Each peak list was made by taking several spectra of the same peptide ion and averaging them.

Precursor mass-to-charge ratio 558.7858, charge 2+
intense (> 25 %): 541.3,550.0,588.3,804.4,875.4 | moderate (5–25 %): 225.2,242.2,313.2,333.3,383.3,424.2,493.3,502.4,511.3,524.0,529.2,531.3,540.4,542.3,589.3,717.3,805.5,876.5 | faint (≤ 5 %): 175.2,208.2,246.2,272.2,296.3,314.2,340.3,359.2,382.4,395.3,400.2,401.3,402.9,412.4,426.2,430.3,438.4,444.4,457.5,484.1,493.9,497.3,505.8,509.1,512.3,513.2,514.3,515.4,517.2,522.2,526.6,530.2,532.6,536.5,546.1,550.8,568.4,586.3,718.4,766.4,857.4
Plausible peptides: {"IQASEGPTSAR": "99%"}
PTMs: none | Chemical formula: C45H77N15O18 | Theoretical neutral mass: 1115.5571 Da | Explained intensity: 72% | Bonds covered: 8 of 10
Peak labels:
ion	m/z
b2-NH3	225.2
b2	242.2
y2	246.2
b3	313.2
y3	333.3
y7²⁺	359.2
b4-NH3	383.3
b4	400.2
y10-H2O²⁺	493.3
y10²⁺	502.4
b5-H2O	511.3
y5-NH3	514.3
b5	529.2
b5+i	530.2
y5	531.3
parent-H2O²⁺	550.0
b6	586.3
y6	588.3
y6+i	589.3
y7	717.3
y7+i	718.4
b8-H2O	766.4
y8	804.4
y8+i	805.5
y9-H2O	857.4
y9	875.4
y9+i	876.5

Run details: In terms of species, the sample is from Schizosaccharomyces pombe. The fragmentation method was CID. The fragment scans are low resolution (about ±0.5 m/z).